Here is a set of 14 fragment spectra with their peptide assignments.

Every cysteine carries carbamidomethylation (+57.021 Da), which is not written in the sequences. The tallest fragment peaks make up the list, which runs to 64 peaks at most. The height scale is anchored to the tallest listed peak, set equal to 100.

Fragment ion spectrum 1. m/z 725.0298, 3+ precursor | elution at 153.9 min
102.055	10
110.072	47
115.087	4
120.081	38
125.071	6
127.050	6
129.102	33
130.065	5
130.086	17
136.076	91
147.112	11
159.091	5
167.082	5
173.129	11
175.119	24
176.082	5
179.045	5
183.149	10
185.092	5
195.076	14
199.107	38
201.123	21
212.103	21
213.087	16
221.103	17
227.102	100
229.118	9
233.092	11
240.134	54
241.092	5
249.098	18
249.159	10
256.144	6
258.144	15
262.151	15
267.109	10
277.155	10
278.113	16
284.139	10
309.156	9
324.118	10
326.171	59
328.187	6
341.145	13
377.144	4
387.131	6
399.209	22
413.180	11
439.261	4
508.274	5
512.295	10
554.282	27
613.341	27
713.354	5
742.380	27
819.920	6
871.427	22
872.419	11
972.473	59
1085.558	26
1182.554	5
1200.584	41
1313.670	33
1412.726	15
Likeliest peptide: GSIYNPEVLDITEETLHSR
Estimated probability: 0.99
Calculated mass: 2172.0699 Da
Precursor mass error: -1.1 ppm
Matched intensity: 73%
Precursor neutral mass: 2172.068 Da
Residues the ladder does not order: G1-I3, Y4-N5, P6-E7
Ions assigned: 227.10 = PE internal; 136.08 = imm. Y; 972.47 = y8; 326.17 = PEV internal; 240.13 = b3-H2O; 110.07 = imm. H; 1200.58 = y10; 199.11 = PE-CO internal; 1313.67 = y11; 613.34 = y5; 742.38 = y6; 554.28 = PEVLD internal; 1085.56 = y9; 175.12 = y1; 871.43 = y7; 399.21 = y3; 212.10 = NP internal; 201.12 = SI internal; 278.11 = YN internal; 258.14 = b3; 262.15 = y2; 1412.73 = y12; 341.15 = NPE internal; 173.13 = SI-CO internal; 102.06 = imm. E; 249.16 = IY-CO internal; 277.16 = IY internal; 512.30 = y4; 229.12 = EV internal; 127.05 = b2-H2O; 328.19 = VLD internal; 819.92 = y14^2+

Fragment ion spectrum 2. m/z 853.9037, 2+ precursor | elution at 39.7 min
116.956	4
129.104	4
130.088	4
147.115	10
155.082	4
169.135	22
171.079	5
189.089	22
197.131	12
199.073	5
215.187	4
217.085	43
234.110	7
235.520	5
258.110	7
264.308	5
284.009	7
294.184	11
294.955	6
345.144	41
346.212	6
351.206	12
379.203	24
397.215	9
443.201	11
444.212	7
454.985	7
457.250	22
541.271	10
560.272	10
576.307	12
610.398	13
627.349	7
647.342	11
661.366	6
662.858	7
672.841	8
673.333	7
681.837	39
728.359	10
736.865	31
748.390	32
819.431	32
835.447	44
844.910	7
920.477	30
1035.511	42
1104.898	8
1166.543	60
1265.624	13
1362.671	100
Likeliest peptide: SEQPVMDTATATEQAK
Estimated probability: 0.99
Calculated mass: 1705.7829 Da
Precursor mass error: +5.8 ppm
Matched intensity: 74%
Precursor neutral mass: 1705.793 Da
Residues the ladder does not order: S1-E2, T12-E13, Q14-A15
Ions assigned: 1362.67 = y13; 1166.54 = y11; 217.09 = b2; 1035.51 = y10; 345.14 = b3; 681.84 = y13^2+; 748.39 = y7; 819.43 = y8; 736.87 = y14-H2O^2+; 920.48 = y9; 169.14 = PV-CO internal; 189.09 = a2; 457.25 = y4-H2O; 1265.62 = y12; 576.31 = y5; 197.13 = PV internal; 647.34 = y6; 443.20 = PVMD internal; 541.27 = b5; 147.12 = y1; 672.84 = y13-H2O^2+; 844.91 = prec-H2O^2+; 673.33 = y13-NH3^2+; 258.11 = EQ internal; 346.21 = y3; 199.07 = b2-H2O; 129.10 = y1-H2O; 130.09 = y1-NH3

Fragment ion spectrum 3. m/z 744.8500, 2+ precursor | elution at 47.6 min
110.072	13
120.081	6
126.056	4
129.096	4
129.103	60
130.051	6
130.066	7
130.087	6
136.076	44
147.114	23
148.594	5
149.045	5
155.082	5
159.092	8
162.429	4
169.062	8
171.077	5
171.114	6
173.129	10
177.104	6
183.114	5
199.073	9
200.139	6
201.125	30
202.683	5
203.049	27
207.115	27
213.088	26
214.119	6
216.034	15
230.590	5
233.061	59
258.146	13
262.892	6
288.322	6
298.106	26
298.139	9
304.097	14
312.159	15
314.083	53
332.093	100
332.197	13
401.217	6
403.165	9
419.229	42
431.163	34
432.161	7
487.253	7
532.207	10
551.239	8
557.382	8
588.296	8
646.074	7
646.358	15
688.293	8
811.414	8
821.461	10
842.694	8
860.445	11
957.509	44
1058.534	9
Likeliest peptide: [+42.0106]-CEVTPDVNISGQK
Estimated probability: 0.90
Calculated mass: 1487.6926 Da
Precursor mass error: -4.8 ppm
Matched intensity: 59%
Precursor neutral mass: 1487.685 Da
Residues the ladder does not order: D6-V7, N8-I9, G11-Q12
Ions assigned: 332.09 = b2; 129.10 = y1-H2O; 314.08 = b2-H2O; 957.51 = y9; 419.23 = y4; 431.16 = b3; 201.13 = VT internal; 203.05 = b1; 213.09 = PD internal; 147.11 = y1; 646.36 = y6; 312.16 = PDV internal; 304.10 = a2; 258.15 = y2-NH3; 332.20 = y3; 860.45 = y8; 173.13 = VT-CO internal; 532.21 = b4; 403.17 = a3; 401.22 = y4-H2O; 130.09 = y1-NH3; 214.12 = VN internal; 183.11 = VT-H2O internal

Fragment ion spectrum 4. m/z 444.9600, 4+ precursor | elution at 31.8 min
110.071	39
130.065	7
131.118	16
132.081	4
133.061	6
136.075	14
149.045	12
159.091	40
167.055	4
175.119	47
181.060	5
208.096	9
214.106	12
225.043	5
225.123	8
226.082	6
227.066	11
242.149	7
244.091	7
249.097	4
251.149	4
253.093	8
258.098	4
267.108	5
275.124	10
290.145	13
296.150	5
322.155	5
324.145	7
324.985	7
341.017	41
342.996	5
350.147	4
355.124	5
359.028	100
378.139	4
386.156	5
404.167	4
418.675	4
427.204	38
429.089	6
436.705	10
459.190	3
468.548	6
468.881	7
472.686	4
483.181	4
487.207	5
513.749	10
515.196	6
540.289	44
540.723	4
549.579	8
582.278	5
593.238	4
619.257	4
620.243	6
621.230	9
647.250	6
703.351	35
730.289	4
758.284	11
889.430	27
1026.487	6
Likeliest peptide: LQDQEHHWYLHDR
Estimated probability: 0.99
Calculated mass: 1775.8128 Da
Precursor mass error: -1.1 ppm
Matched intensity: 55%
Precursor neutral mass: 1775.811 Da
Residues the ladder does not order: L1-Q2, D3-E5
Ions assigned: 175.12 = y1; 540.29 = y4; 159.09 = imm. W; 110.07 = imm. H; 427.20 = y3; 703.35 = y5; 889.43 = y6; 136.08 = imm. Y; 290.15 = y2; 214.11 = y3^2+; 513.75 = y7^2+; 275.12 = HH internal; 436.71 = y6-NH3^2+; 225.12 = b2-NH3; 253.09 = HD internal; 324.15 = HW internal; 244.09 = QD internal; 242.15 = b2; 1026.49 = y7; 487.21 = HWY internal; 296.15 = HW-CO internal; 386.16 = EHH-H2O internal; 582.28 = y8^2+; 322.16 = WY-CO internal; 267.11 = EH internal; 251.15 = LH internal; 249.10 = EH-H2O internal; 404.17 = EHH internal; 350.15 = WY internal

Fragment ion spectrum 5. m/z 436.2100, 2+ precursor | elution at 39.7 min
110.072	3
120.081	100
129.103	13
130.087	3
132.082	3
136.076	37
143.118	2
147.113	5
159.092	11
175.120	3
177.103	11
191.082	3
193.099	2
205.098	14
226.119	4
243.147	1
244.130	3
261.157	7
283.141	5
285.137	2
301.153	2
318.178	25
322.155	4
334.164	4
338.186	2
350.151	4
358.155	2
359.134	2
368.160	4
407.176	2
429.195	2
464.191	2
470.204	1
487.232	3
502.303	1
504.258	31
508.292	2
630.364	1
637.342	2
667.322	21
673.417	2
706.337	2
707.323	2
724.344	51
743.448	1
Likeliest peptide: FGYWGNK
Estimated probability: 0.99
Calculated mass: 870.4024 Da
Precursor mass error: +3.4 ppm
Matched intensity: 88%
Precursor neutral mass: 870.405 Da
Residues the ladder does not order: none
Ions assigned: 120.08 = imm. F; 724.34 = y6; 136.08 = imm. Y; 504.26 = y4; 318.18 = y3; 667.32 = y5; 205.10 = b2; 129.10 = y1-H2O; 177.10 = a2; 159.09 = imm. W; 261.16 = y2; 147.11 = y1; 350.15 = b3-H2O; 368.16 = b3; 334.16 = y5^2+; 487.23 = y4-NH3; 130.09 = y1-NH3; 244.13 = y2-NH3; 464.19 = GYWG internal; 407.18 = GYW internal; 301.15 = y3-NH3; 358.16 = WGN internal; 707.32 = y6-NH3; 243.15 = y2-H2O

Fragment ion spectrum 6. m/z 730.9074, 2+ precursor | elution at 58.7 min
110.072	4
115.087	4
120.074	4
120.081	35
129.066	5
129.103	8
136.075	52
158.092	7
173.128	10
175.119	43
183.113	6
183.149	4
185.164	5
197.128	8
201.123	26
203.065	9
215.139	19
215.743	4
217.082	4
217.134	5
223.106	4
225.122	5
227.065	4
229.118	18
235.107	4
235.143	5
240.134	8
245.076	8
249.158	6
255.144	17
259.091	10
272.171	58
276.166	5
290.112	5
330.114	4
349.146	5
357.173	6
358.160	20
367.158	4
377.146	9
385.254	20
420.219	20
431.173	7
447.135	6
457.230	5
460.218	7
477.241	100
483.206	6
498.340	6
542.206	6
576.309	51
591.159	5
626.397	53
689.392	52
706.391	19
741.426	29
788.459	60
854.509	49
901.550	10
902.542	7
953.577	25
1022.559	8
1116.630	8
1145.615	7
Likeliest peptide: ISGSYVLDQILPR
Estimated probability: 0.99
Calculated mass: 1459.8035 Da
Precursor mass error: -2.2 ppm
Matched intensity: 42%
Precursor neutral mass: 1459.800 Da
Residues the ladder does not order: I1-S2, G3-S4
Ions assigned: 272.17 = y2; 626.40 = y5; 136.08 = imm. Y; 854.51 = y7; 175.12 = y1; 741.43 = y6; 201.12 = b2; 953.58 = y8; 385.25 = y3; 229.12 = LD internal; 255.14 = y2-NH3; 173.13 = a2; 1116.63 = y9; 240.13 = b3-H2O; 158.09 = y1-NH3; 498.34 = y4; 183.11 = b2-H2O

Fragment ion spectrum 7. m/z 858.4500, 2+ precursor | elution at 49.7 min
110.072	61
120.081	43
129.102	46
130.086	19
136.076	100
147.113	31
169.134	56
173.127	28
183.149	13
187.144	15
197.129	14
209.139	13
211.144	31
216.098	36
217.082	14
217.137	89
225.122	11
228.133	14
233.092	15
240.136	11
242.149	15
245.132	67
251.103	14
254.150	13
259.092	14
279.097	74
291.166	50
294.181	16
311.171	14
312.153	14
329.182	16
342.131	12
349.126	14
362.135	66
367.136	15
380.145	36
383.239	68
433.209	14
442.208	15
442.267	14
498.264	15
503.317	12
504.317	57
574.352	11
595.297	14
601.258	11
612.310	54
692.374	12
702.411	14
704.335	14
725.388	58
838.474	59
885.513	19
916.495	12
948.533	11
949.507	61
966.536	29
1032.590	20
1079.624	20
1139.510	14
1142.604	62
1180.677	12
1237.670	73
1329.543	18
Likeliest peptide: YDTVGTIQLINDHVK
Estimated probability: 0.99
Calculated mass: 1714.8890 Da
Precursor mass error: -2.1 ppm
Matched intensity: 51%
Precursor neutral mass: 1714.885 Da
Residues the ladder does not order: Y1-D2, H13-V14
Ions assigned: 136.08 = imm. Y; 279.10 = b2; 1237.67 = y11; 383.24 = y3; 362.14 = b3-H2O; 949.51 = y8-NH3; 110.07 = imm. H; 838.47 = y7; 725.39 = y6; 612.31 = y5; 129.10 = y1-H2O; 380.15 = b3; 147.11 = y1; 966.54 = y8; 1079.62 = y9; 130.09 = y1-NH3; 242.15 = IQ internal; 367.14 = NDH internal; 498.26 = y4; 228.13 = IN internal; 251.10 = a2; 217.08 = DT internal; 1180.68 = y10; 948.53 = y8-H2O

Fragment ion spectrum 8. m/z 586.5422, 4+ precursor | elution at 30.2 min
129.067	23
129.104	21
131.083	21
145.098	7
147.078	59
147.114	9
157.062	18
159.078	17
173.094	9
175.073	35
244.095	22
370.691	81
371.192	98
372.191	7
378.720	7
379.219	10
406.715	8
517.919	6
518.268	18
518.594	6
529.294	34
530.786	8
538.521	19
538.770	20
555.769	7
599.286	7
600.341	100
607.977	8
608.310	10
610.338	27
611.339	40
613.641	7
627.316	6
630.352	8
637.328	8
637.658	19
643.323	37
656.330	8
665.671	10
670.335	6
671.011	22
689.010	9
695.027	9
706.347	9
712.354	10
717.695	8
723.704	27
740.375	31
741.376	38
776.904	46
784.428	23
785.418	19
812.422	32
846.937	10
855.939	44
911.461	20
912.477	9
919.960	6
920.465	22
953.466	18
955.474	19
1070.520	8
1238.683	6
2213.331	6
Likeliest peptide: SSSATAQGTPEKKEEPDPLQDK
Estimated probability: 0.90
Calculated mass: 2342.1238 Da
Precursor mass error: +6.8 ppm
Matched intensity: 39%
Precursor neutral mass: 2342.140 Da
Residues the ladder does not order: S3-A4, T5-Q7, G8-T9, P10-K13, P16-D17, P18-D21
Ions assigned: 600.34 = y5; 147.08 = a2; 776.90 = y13^2+; 855.94 = y15^2+; 175.07 = b2; 812.42 = y7; 723.70 = y20^3+; 244.10 = b3-H2O; 671.01 = y18^3+; 129.10 = y1-H2O; 911.46 = y16-NH3^2+; 157.06 = b2-H2O; 518.27 = y13^3+; 846.94 = y15-H2O^2+; 147.11 = y1; 637.33 = b13^2+; 1070.52 = y9; 406.72 = y7^2+; 372.19 = y3-H2O

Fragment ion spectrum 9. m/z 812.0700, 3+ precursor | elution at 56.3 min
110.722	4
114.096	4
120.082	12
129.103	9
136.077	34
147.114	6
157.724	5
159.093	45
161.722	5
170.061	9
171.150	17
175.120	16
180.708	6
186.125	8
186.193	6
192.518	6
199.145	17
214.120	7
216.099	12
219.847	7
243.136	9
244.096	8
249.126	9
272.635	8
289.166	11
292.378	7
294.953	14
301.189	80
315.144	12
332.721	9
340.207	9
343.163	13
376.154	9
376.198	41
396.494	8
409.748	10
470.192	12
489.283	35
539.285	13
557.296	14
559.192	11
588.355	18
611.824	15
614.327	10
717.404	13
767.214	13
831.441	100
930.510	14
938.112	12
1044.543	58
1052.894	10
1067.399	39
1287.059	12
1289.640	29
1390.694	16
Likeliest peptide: VVWQTGSGTQTNMNVNEVISNR
Estimated probability: 0.99
Calculated mass: 2433.1707 Da
Precursor mass error: +7.2 ppm
Matched intensity: 52%
Precursor neutral mass: 2433.188 Da
Residues the ladder does not order: W3-T5, G6-Q10, N12-M13
Ions assigned: 831.44 = y7; 1044.54 = y9; 159.09 = imm. W; 376.20 = y3; 489.28 = y4; 1289.64 = y11; 588.36 = y5; 171.15 = a2; 199.15 = b2; 175.12 = y1; 1390.69 = y12; 930.51 = y8; 717.40 = y6; 343.16 = VNE internal; 216.10 = TN internal; 289.17 = y2; 614.33 = b5; 244.10 = NE internal; 186.13 = NV-CO internal; 214.12 = NV internal

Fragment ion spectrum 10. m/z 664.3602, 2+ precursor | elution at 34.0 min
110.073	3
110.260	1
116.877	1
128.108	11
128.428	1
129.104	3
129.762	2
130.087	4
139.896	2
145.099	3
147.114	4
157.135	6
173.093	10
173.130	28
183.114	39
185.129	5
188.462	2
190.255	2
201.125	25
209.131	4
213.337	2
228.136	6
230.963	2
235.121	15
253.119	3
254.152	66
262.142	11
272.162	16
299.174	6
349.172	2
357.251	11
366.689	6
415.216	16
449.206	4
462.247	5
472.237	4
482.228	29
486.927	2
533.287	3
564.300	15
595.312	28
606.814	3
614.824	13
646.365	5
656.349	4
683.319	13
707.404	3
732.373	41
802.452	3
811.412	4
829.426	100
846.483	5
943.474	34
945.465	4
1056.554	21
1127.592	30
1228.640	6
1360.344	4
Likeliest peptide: VTALNPHIGYDK
Estimated probability: 0.99
Calculated mass: 1326.6932 Da
Precursor mass error: +9.5 ppm
Matched intensity: 89%
Precursor neutral mass: 1326.706 Da
Residues the ladder does not order: G9-Y10
Ions assigned: 829.43 = y7; 254.15 = b3-H2O; 732.37 = y6; 183.11 = b2-H2O; 943.47 = y8; 1127.59 = y10; 482.23 = y4; 595.31 = y5; 173.13 = a2; 201.13 = b2; 1056.55 = y9; 272.16 = b3; 415.22 = y7^2+; 564.30 = y10^2+; 235.12 = PH internal; 683.32 = PHIGYD internal; 614.82 = y11^2+; 262.14 = y2; 173.09 = TA internal; 299.17 = ALN internal; 1228.64 = y11; 157.14 = AL-CO internal; 228.14 = LN internal; 366.69 = y6^2+; 185.13 = AL internal; 846.48 = b8; 462.25 = LNPH internal; 472.24 = y8^2+; 147.11 = y1; 130.09 = y1-NH3; 449.21 = IGYD internal; 811.41 = y7-H2O; 129.10 = y1-H2O; 145.10 = TA-CO internal; 110.07 = imm. H

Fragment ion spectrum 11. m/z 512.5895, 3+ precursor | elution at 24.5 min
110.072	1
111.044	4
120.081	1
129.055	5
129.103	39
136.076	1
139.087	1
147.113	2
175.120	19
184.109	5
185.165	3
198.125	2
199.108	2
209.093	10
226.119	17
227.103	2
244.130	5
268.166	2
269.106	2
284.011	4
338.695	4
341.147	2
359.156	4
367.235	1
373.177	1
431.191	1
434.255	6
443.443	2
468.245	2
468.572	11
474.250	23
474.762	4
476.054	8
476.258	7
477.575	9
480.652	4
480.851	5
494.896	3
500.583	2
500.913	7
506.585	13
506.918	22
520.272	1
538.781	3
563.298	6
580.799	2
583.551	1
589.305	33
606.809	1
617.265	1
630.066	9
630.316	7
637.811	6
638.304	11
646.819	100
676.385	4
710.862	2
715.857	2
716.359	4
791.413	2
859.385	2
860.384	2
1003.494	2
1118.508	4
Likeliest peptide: DKDTERDIEMKR
Estimated probability: 0.99
Calculated mass: 1534.7410 Da
Precursor mass error: +3.7 ppm
Matched intensity: 61%
Precursor neutral mass: 1534.747 Da
Residues the ladder does not order: E5-R6, M10-K11
Ions assigned: 646.82 = y10^2+; 589.31 = y9^2+; 474.25 = y11^3+; 506.92 = prec-NH3^3+; 175.12 = y1; 226.12 = b2-H2O; 506.59 = prec-H2O^3+; 638.30 = y10-NH3^2+; 434.26 = y3; 637.81 = y10-H2O^2+; 563.30 = y4; 244.13 = b2; 338.70 = y5^2+; 359.16 = b3; 676.39 = y5; 538.78 = y8^2+; 710.86 = y11^2+; 227.10 = b2-NH3; 580.80 = y9-NH3^2+; 791.41 = y6; 860.38 = b7; 341.15 = b3-H2O; 373.18 = b6^2+

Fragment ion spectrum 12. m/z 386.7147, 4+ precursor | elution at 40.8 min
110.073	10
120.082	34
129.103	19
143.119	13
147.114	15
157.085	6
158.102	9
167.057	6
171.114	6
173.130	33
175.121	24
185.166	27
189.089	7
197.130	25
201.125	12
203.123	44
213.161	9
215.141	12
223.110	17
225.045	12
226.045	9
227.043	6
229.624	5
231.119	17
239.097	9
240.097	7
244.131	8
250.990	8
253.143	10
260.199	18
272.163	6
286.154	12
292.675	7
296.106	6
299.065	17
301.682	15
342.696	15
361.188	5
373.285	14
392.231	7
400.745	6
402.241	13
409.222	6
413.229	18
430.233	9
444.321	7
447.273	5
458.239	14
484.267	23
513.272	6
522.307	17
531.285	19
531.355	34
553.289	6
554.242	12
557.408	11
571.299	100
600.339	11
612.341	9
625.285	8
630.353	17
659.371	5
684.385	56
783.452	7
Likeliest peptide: SIKDSVMVLSATHR
Estimated probability: 0.99
Calculated mass: 1542.8188 Da
Precursor mass error: +7.0 ppm
Matched intensity: 40%
Precursor neutral mass: 1542.830 Da
Residues the ladder does not order: S1-I2, K3-S5, T12-H13
Ions assigned: 571.30 = y5; 684.39 = y6; 173.13 = a2; 175.12 = y1; 484.27 = y4; 531.29 = b5; 413.23 = y3; 630.35 = b6; 342.70 = y6^2+; 201.13 = b2; 286.15 = y5^2+; 110.07 = imm. H; 430.23 = KDSV internal; 612.34 = b6-H2O; 392.23 = y7^2+; 783.45 = y7; 553.29 = y5-H2O; 513.27 = b5-H2O; 272.16 = LSA internal

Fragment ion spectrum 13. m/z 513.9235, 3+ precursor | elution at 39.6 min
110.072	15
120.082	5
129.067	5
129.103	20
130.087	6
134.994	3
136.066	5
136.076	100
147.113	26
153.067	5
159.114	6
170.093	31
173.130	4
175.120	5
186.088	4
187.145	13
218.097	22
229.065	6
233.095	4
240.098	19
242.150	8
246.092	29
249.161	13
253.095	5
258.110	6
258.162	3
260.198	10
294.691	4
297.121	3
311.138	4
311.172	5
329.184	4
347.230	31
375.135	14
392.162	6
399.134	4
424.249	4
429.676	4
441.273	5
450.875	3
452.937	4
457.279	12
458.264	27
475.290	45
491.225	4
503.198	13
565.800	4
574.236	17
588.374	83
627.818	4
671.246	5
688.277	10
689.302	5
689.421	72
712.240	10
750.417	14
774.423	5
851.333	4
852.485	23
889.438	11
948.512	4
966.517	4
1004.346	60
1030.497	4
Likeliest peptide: NMEQANYTIQSLK
Estimated probability: 0.99
Calculated mass: 1538.7399 Da
Precursor mass error: +5.7 ppm
Matched intensity: 69%
Precursor neutral mass: 1538.749 Da
Residues the ladder does not order: N1-M2
Ions assigned: 136.08 = imm. Y; 588.37 = y5; 689.42 = y6; 475.29 = y4; 347.23 = y3; 246.09 = b2; 458.26 = y4-NH3; 147.11 = y1; 852.49 = y7; 218.10 = a2; 129.10 = y1-H2O; 240.10 = EQ-H2O internal; 574.24 = b5; 375.14 = b3; 503.20 = b4; 457.28 = y4-H2O; 688.28 = b6; 260.20 = y2; 242.15 = IQ internal; 130.09 = y1-NH3; 229.07 = b2-NH3; 258.11 = EQ internal; 671.25 = b6-NH3; 311.17 = IQS-H2O internal; 294.69 = y5^2+; 851.33 = b7; 966.52 = y8; 329.18 = IQS internal; 948.51 = y8-H2O; 186.09 = AN internal

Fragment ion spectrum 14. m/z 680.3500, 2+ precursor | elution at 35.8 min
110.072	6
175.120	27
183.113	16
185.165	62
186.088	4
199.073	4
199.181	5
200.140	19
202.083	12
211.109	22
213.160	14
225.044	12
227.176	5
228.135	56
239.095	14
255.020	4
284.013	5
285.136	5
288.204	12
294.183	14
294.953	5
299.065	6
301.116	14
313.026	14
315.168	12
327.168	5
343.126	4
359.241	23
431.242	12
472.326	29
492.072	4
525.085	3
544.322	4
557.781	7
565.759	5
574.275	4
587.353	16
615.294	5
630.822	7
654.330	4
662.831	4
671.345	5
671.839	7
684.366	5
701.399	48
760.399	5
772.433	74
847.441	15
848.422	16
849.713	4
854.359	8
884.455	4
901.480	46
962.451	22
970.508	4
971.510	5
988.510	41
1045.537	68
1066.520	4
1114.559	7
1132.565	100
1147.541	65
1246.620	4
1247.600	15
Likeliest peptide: LNSGSEANDLALR
Estimated probability: 0.99
Calculated mass: 1358.6790 Da
Precursor mass error: +4.7 ppm
Matched intensity: 63%
Precursor neutral mass: 1358.685 Da
Residues the ladder does not order: none
Ions assigned: 1132.57 = y11; 772.43 = y7; 1045.54 = y10; 228.14 = b2; 701.40 = y6; 901.48 = y8; 988.51 = y9; 472.33 = y4; 175.12 = y1; 359.24 = y3; 211.11 = b2-NH3; 200.14 = a2; 587.35 = y5; 301.12 = AND internal; 315.17 = b3; 202.08 = NS internal; 288.20 = y2; 557.78 = y11-H2O^2+; 1114.56 = y11-H2O; 671.84 = prec-NH3^2+; 671.35 = prec-H2O^2+; 615.29 = y12-NH3^2+; 971.51 = y9-H2O isotope; 684.37 = y6-NH3; 884.46 = y8-NH3; 186.09 = AN internal; 970.51 = y9-H2O; 1246.62 = y12

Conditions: The sample was taken from Homo sapiens. Fragmentation | HCD.